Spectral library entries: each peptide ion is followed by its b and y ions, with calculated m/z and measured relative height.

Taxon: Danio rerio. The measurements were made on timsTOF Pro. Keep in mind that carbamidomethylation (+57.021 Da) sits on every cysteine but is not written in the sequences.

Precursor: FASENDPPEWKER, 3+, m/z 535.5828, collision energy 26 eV
219.11,25% (b(2))
304.16,30% (y(2))
306.14,14% (b(3))
374.19,34% (y(5)^2+)
422.72,18% (y(6)^2+)
432.26,35% (y(3))
435.19,20% (b(4))
471.25,100% (y(7)^2+)
528.76,5% (y(8)^2+)
549.23,28% (b(5))
585.78,7% (y(9)^2+)
618.34,19% (y(4))
650.30,31% (y(10)^2+)
664.26,13% (b(6))
693.82,48% (y(11)^2+)
729.34,17% (y(12)^2+)
747.38,15% (y(5))
844.43,23% (y(6))
941.48,6% (y(7))

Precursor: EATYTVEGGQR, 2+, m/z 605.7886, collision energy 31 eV
201.09,7% (b(2))
302.13,11% (b(3))
360.20,6% (y(3))
417.22,52% (y(4))
465.20,3% (b(4))
546.26,74% (y(5))
566.25,3% (b(5))
645.33,58% (y(6))
665.31,4% (b(6))
746.38,100% (y(7))
794.36,4% (b(7))
909.44,20% (y(8))
1010.49,9% (y(9))

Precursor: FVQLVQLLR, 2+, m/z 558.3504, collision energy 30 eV
247.14,42% (b(2))
288.20,62% (y(2))
375.20,100% (b(3))
401.29,54% (y(3))
488.29,31% (b(4))
529.35,83% (y(4))
587.36,17% (b(5))
628.41,90% (y(5))
741.50,42% (y(6))
828.50,22% (b(7))
869.56,46% (y(7))
968.63,31% (y(8))

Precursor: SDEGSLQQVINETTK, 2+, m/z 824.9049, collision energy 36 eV
203.07,42% (b(2))
248.16,32% (y(2))
332.11,41% (b(3))
349.21,57% (y(3))
389.13,37% (b(4))
476.16,39% (b(5))
478.25,37% (y(4))
589.25,92% (b(6))
592.29,72% (y(5))
705.38,67% (y(6))
717.30,46% (b(7))
804.45,42% (y(7))
845.36,38% (b(8))
932.50,100% (y(8))
944.43,30% (b(9))
1057.52,40% (b(10))
1060.56,80% (y(9))
1171.56,19% (b(11))
1173.65,38% (y(10))
1260.68,17% (y(11))
1317.70,17% (y(12))
1401.65,16% (b(13))

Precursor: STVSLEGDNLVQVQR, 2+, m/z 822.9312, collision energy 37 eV
288.16,4% (b(3))
303.18,16% (y(2))
375.19,51% (b(4))
402.25,51% (y(3))
488.27,17% (b(5))
530.30,100% (y(4))
617.31,51% (b(6))
629.37,91% (y(5))
674.34,8% (b(7))
742.46,42% (y(6))
789.36,18% (b(8))
856.50,24% (y(7))
903.41,11% (b(9))
971.53,37% (y(8))
1016.49,20% (b(10))
1028.55,46% (y(9))
1115.56,20% (b(11))
1157.59,45% (y(10))
1243.62,11% (b(12))
1270.68,10% (y(11))
1357.71,5% (y(12))

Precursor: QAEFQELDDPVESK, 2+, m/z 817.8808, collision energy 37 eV
234.14,44% (y(2))
329.15,55% (b(3))
363.19,70% (y(3))
462.26,20% (y(4))
476.21,27% (b(4))
559.31,100% (y(5))
604.27,14% (b(5))
674.34,45% (y(6))
733.32,19% (b(6))
789.36,21% (y(7))
846.40,38% (b(7))
902.45,30% (y(8))
961.43,30% (b(8))
1031.49,8% (y(9))
1159.55,19% (y(10))
1306.62,19% (y(11))
1435.66,32% (y(12))

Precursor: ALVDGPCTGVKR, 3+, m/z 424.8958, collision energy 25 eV
185.13,6% (b(2))
284.20,6% (b(3))
303.21,9% (y(2))
360.69,16% (y(6)^2+)
402.28,3% (y(3))
409.22,52% (y(7)^2+)
437.73,100% (y(8)^2+)
456.25,5% (b(5))
459.30,21% (y(4))
495.25,33% (y(9)^2+)
544.78,38% (y(10)^2+)
560.35,53% (y(5))
601.32,14% (y(11)^2+)
720.38,22% (y(6))
817.43,16% (y(7))
874.46,23% (y(8))
989.48,8% (y(9))

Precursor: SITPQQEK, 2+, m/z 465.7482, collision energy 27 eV
276.16,30% (y(2))
302.17,39% (b(3))
404.21,65% (y(3))
532.27,40% (y(4))
629.33,100% (y(5))
655.34,29% (b(6))
730.37,44% (y(6))